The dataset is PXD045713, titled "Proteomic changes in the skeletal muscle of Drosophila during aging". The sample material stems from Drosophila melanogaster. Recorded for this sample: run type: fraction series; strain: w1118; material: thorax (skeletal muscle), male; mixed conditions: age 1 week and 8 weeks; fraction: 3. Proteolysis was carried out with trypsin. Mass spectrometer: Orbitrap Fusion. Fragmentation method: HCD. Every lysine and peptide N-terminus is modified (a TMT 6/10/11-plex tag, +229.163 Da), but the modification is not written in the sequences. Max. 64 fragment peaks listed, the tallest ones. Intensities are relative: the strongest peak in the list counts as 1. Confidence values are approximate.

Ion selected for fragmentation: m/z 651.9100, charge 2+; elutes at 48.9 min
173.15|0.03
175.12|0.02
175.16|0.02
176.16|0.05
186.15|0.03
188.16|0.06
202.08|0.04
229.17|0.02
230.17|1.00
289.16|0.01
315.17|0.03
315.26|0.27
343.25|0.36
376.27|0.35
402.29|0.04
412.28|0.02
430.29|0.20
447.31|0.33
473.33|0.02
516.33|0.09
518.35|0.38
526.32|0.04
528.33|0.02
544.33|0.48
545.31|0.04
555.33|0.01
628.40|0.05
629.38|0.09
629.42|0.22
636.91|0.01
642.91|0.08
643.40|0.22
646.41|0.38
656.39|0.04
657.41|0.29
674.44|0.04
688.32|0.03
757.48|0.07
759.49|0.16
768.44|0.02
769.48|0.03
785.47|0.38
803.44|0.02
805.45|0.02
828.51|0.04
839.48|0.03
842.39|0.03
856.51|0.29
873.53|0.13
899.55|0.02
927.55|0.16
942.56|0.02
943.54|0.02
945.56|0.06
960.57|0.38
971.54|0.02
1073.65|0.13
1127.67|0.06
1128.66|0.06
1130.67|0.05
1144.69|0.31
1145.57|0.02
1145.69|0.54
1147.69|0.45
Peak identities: intact tag = 230.17, b3 = 544.33, b5 = 785.47, y3 = 518.35, y4 = 646.41, y7 = 960.57, b1 = 343.25, y1 = 376.27, y2 = 447.31, b6 = 856.51, b4 = 657.41, a1 = 315.26, a4 = 629.42, precursor-NH3 2+ = 643.40, b2 = 430.29, y5 = 759.49, b7 = 927.55, y6 = 873.53, a3 = 516.33, y4-NH3 = 629.38, precursor-H2O 2+ = 642.91, a5 = 757.48, y4-H2O = 628.40, a2 = 402.29, a6 = 828.51, b3-H2O = 526.32, SN internal = 202.08, SNI internal = 315.17, b6-NH3 = 839.48, a7 = 899.55, y7-NH3 = 943.54, y7-H2O = 942.56, b2-H2O = 412.28, b5-NH3 = 768.44
Suggested sequence: LSNIQAAK
Confidence: very high
Runners-up: none in contention
Chemical formula: C52[13C]8H105N13[15N]2O16; Theoretical neutral mass: 1301.8073 Da; Cleavages seen: 7 of 7; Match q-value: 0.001; Protein match: T-complex protein 1 subunit delta (CCT4, Q9VK69); Protein's organism: Drosophila melanogaster; Order not shown by the fragments: none